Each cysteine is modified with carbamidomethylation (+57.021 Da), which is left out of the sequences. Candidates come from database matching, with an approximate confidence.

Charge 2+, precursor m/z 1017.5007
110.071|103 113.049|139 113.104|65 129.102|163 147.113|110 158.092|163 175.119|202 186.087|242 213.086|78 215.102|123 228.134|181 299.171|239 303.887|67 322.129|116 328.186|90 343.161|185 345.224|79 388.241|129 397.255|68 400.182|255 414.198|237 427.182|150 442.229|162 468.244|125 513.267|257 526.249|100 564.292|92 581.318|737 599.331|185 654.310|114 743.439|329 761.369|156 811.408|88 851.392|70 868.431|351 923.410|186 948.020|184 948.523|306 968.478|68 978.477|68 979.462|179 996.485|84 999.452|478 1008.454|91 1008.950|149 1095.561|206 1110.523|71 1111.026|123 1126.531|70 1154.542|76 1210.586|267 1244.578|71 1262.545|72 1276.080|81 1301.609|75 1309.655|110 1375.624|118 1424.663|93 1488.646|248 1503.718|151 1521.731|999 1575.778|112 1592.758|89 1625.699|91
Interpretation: VDINAPDVDVQGPDW[Oxidation]HLK
Confidence in the match: 90%
Runners-up: -
Modified residues: oxidation on W15
Elemental formula: C90H136N24O30
Precursor mass error: +0.7 ppm
Share of listed intensity explained: 55%
Bonds covered: 13 of 17
From protein: Neuroblast differentiation-associated protein AHNAK (AHNAK, Q09666)
Neutral mass: 2032.987 Da
Peaks accounted for: y(13) 1521.731, y(4)-H2O 581.318, y(7) 868.431, y(10) 1210.586, b(5) 513.267, DVQG internal 400.182, INA internal 299.171, DINA internal 414.198, y(9) 1095.561, y(4) 599.331, DIN internal 343.161, y(8)-NH3 979.462, y(1)-H2O 129.102, b(4) 442.229, y(13)²⁺ 761.369, y(13)-H2O 1503.718, PDVD internal 427.182, b(2) 215.102, PDVDVQ internal 654.310, y(1) 147.113, y(11) 1309.655, immonium H 110.071, PDVDV internal 526.249, b(3) 328.186, y(14) 1592.758, y(6) 811.408, y(8) 996.485, y(3) 397.255, y(8)-H2O 978.477

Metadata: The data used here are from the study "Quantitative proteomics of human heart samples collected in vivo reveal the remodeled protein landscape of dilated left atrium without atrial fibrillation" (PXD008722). Organism(s): Homo sapiens. Experimental condition: material: right atrium biopsy; clinical group: mitral valve regurgitation; fraction: 9. The protein sample was treated with trypsin for digestion. Note that the data were acquired on Q Exactive with HCD fragmentation.